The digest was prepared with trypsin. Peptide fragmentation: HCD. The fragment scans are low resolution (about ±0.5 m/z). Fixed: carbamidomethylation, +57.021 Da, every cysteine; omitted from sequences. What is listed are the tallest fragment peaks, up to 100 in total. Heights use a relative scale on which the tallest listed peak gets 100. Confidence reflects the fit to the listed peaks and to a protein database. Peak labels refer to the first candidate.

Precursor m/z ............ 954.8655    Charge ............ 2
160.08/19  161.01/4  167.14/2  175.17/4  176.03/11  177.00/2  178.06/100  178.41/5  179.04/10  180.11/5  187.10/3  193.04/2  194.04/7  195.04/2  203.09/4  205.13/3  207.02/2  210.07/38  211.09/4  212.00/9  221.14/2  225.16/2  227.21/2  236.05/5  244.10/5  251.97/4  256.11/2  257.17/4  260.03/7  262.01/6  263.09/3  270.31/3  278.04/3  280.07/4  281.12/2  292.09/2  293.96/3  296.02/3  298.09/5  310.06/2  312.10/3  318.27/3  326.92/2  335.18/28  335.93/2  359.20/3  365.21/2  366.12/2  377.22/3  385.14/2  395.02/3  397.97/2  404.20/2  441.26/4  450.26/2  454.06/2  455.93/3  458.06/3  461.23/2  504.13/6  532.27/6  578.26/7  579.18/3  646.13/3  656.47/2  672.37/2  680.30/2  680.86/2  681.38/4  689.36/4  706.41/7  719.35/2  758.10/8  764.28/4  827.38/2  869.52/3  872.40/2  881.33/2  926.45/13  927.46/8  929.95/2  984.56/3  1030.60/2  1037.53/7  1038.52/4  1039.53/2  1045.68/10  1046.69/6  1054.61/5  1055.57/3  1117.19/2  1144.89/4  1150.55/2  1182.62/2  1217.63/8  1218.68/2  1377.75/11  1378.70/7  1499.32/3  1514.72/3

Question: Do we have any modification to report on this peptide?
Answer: No modification to report.

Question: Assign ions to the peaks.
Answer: 175.17 (y1 +R), 335.18 (y2 +C), 450.26 (y3 +D), 578.26 (y5 +GA), 706.41 (y6 +Q), 869.52 (y7 +Y), 926.45 (y8 +G), 1217.63 (y10 +YQ), 1377.75 (y11 +C), 1514.72 (y12 +H), 532.27 (b4), 318.27 (y2-NH3), 1037.53 (y9-NH3), 377.22 (b3-H2O), 827.38 (a6), 579.18 (y5 13C), 927.46 (y8 13C), 1038.52 (y9-NH3 13C), 1218.68 (y10 13C), 1378.70 (y11 13C)

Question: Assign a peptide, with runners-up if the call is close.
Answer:
  FSCHCYQGYQGADCR	0.99

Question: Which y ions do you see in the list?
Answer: y1, y2, y3, y5, y6, y7, y8, y10, y11 and y12.

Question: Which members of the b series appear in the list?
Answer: b4.

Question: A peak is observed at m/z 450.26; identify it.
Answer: Ion y3 is the peak at m/z 450.26: the last 3 residues (DCR), charge 1+.

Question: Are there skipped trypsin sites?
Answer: Zero missed sites.